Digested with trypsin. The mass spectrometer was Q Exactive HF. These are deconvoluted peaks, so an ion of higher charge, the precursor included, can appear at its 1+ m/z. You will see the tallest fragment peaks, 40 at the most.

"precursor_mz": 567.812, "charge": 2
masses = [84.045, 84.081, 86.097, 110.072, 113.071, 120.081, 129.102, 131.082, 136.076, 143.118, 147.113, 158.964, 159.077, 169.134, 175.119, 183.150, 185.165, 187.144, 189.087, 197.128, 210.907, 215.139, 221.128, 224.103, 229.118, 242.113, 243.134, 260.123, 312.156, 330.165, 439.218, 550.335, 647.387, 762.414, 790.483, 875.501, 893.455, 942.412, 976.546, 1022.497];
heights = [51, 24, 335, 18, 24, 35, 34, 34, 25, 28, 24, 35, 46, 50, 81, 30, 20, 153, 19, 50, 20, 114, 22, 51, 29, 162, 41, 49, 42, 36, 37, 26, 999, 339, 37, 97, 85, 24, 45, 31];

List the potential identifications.
ASTIDPYIVR (0.99)

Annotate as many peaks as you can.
{"y(1)": 175.12, "y(4)": 550.34, "y(5)": 647.39, "y(6)": 762.41, "y(7)": 875.50, "y(8)": 976.55, "b(2)": 159.08, "b(3)": 260.12, "b(3)-H2O": 242.11, "a(2)": 131.08, "int TI-CO": 187.14, "int ST": 189.09, "int TI-H2O": 197.13, "int TI": 215.14, "int ID": 229.12, "int TID-H2O": 312.16, "int TID": 330.17, "imm(L/I)": 86.10, "imm(Y)": 136.08}

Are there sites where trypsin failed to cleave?
Missed cleavages: none.